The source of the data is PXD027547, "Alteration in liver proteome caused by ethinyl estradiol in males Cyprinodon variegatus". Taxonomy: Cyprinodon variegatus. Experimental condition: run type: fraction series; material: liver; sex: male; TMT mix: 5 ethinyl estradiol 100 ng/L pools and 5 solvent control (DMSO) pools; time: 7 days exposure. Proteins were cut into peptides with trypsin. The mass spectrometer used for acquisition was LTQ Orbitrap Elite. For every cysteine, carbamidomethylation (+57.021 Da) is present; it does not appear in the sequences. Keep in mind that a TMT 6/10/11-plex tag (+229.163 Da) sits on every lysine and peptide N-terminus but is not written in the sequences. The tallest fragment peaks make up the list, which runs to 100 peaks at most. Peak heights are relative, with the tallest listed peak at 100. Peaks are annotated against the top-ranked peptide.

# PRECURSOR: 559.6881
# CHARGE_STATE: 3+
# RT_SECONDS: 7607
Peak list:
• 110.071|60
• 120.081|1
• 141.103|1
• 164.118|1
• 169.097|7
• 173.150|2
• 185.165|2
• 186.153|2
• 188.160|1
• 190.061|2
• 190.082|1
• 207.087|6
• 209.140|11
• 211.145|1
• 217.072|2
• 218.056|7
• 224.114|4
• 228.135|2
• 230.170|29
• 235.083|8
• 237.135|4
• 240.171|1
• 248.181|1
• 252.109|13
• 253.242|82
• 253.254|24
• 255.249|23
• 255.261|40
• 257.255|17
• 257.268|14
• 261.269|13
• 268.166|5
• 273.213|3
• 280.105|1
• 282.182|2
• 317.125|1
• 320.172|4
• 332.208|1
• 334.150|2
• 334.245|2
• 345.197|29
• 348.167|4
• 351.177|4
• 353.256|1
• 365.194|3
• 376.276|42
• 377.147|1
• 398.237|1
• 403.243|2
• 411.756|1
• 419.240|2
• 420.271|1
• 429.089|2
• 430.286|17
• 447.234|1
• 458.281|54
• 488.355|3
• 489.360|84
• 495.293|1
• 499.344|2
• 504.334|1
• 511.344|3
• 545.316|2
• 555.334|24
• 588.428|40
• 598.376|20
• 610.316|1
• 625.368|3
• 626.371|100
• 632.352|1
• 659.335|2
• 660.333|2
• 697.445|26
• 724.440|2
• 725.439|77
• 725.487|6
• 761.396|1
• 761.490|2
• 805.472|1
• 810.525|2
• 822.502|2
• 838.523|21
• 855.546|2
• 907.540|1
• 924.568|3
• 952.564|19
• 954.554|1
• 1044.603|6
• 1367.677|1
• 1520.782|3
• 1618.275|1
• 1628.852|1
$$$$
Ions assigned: y1 = 376.276 | y2 = 489.360 | y3 = 588.428 | y4 = 725.487 | y5++ = 420.271 | b1 = 345.197 | b2 = 458.281 | b3 = 555.334 | b4 = 626.371 | b5 = 725.439 | b6 = 838.523 | b7 = 952.564 | b8++ = 545.316 | y5-NH3 = 822.502 | y5-NH3++ = 411.756 | a2 = 430.286 | a4 = 598.376 | a5 = 697.445 | a6 = 810.525 | a7 = 924.568 | internal PA-CO = 141.103 | internal PA = 169.097 | internal HV-CO = 209.140 | internal LP = 211.145 | internal NH-CO = 224.114 | internal IN = 228.135 | internal HV = 237.135 | internal NH = 252.109 | internal PAV = 268.166 | internal LPA = 282.182 | internal NHV = 351.177 | internal INH = 365.194 | internal AVIN = 398.237 | internal PAVIN = 495.293 | internal PAVINH = 632.352 | imm(H) = 110.071 | intact tag = 230.170
Putative IDs:
1. DLPAVINHVLK (0.99)
Theoretical neutral mass: 1676.0391 Da
Error: +2.0 ppm
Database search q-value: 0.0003
Source protein: Lipase (A0A3Q2GB36)
Species: Cyprinodon variegatus
Measured neutral mass: 1676.042 Da
Order not shown by the fragments: none